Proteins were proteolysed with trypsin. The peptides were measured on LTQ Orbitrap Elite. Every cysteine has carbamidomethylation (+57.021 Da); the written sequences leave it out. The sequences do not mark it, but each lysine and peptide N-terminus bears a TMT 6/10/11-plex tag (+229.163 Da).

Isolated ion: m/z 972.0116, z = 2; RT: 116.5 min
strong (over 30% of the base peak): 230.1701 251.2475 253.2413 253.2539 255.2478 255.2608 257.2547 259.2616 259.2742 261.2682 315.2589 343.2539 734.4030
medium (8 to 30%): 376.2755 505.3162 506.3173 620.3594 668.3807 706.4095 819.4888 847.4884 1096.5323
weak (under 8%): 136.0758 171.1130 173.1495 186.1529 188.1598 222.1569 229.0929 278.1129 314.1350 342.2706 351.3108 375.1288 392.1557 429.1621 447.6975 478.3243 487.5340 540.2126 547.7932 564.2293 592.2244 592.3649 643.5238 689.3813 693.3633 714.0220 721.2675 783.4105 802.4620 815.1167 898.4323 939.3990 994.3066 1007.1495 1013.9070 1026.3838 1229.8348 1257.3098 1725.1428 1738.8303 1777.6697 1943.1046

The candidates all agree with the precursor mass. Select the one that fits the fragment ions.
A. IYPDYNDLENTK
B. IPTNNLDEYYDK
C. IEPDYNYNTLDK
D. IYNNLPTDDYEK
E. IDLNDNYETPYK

IYNNLPTDDYEK, choice D.

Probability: 0.99
Peak assignments:
230.1701,whole tag
315.2589,a1
734.4030,b4
343.2539,b1
1096.5323,y7
620.3594,b3
706.4095,a4
376.2755,y1
506.3173,b2
668.3807,y3
819.4888,a5
505.3162,y2
847.4884,b5
783.4105,y4
429.1621,internal PTDD
392.1557,internal YNN
136.0758,immonium Y
478.3243,a2
592.3649,a3
898.4323,y5
721.2675,internal PTDDYE
592.2244,internal PTDDY
314.1350,internal PTD